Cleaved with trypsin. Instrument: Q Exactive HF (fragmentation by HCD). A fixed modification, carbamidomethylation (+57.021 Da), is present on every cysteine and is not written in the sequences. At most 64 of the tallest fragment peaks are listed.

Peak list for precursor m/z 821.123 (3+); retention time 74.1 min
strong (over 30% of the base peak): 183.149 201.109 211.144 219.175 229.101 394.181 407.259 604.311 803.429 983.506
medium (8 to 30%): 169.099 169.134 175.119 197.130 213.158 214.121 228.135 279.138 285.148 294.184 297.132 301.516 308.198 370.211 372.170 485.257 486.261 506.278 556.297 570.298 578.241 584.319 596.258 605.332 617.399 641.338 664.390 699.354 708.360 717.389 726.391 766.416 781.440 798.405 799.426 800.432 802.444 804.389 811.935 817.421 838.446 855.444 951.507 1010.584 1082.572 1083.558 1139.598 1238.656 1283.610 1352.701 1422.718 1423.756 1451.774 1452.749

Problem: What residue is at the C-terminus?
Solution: F (phenylalanine).

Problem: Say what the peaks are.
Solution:
y2	297.132
y3	394.181
y5	604.311
y7	800.432
y9	1010.584
b3	372.170
b4	485.257
b5	584.319
b6	699.354
b7	798.405
b8	855.444
b9	983.506
b10	1082.572
b11	1139.598
b11++	570.298
b12	1238.656
b13	1352.701
b14	1451.774
b14++	726.391
b14-H2O++	717.389
b15-NH3++	766.416
PVP internal	294.184
PIP internal	308.198
VGVN internal	370.211

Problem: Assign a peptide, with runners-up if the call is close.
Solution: YAHLVDVGQVGVNVPIPVPLPMF [very high]

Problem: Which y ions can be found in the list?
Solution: y2, y3, y5, y7 and y9.